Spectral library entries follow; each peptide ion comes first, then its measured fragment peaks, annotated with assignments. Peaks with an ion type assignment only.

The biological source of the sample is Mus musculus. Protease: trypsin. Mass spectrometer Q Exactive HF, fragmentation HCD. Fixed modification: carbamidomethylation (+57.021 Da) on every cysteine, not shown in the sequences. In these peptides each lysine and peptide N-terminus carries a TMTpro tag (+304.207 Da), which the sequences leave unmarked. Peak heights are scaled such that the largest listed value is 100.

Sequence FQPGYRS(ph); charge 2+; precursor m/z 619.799
136.076 48 imm Y
244.141 11 y2-H3PO4+
305.215 26 intact tag
318.145 24 int. PGY
325.092 11 y2-NH3+
424.289 34 a1+
452.283 91 b1+
474.247 37 int. PGYR
527.294 32 b6++
552.348 12 a2+
561.279 42 y5-H3PO4+
570.810 35 precursor-H3PO4++
580.342 100 b2+
734.416 19 b4+
Probability correct: 0.98

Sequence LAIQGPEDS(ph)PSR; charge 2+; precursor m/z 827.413
158.093 5 y1-NH3+
175.119 41 y1+
185.093 6 int. PS
262.151 6 y2+
305.215 36 intact tag
341.194 10 y3-H2O+
342.178 10 y3-NH3+
359.204 98 y3+
390.304 40 a1+
418.299 100 b1+
428.226 66 y4-H3PO4+
461.342 8 a2+
489.336 100 b2+
543.253 32 y5-H3PO4+
574.425 11 a3+
602.421 47 b3+
702.484 6 a4+
730.480 35 b4+
769.349 13 y7-H3PO4+
778.425 70 precursor-H3PO4++
787.500 17 b5+
954.428 6 y9-H3PO4+
1013.595 5 b7+
1067.514 15 y10-H3PO4+
1128.624 6 b8+
1138.551 29 y11-H3PO4+
1197.647 5 b9-H3PO4+
Probability correct: 0.99